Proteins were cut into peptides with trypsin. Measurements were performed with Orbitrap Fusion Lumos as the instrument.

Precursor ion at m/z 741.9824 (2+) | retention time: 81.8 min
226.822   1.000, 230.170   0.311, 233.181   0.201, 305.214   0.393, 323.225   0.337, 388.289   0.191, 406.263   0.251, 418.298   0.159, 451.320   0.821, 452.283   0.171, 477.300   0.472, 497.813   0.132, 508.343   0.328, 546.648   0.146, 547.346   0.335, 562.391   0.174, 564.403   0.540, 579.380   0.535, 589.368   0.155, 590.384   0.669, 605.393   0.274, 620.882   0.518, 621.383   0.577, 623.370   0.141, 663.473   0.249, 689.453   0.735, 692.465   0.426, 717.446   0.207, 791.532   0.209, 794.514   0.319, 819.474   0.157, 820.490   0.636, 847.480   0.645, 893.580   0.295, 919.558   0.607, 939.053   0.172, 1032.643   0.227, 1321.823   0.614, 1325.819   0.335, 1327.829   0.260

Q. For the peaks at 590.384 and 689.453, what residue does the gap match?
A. The two peaks differ by 99.069; this matches valine (V), residue mass 99.068.

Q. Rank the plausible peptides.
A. (tmtpro)-TAIVMVLK(tmtpro) (99%)

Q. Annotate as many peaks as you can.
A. y1 = 451.320, y2 = 564.403, y3 = 663.473, y4 = 794.514, y5 = 893.580, b1 = 406.263, b2 = 477.300, b3 = 590.384, b4 = 689.453, b5 = 820.490, b6 = 919.558, b7 = 1032.643, a3 = 562.391, tag ion = 305.214

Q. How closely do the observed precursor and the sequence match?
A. The calculated m/z is 741.9823, so the error is +0.1 ppm.

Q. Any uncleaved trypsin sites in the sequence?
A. None.

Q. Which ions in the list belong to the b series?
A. b1, b2, b3, b4, b5, b6 and b7.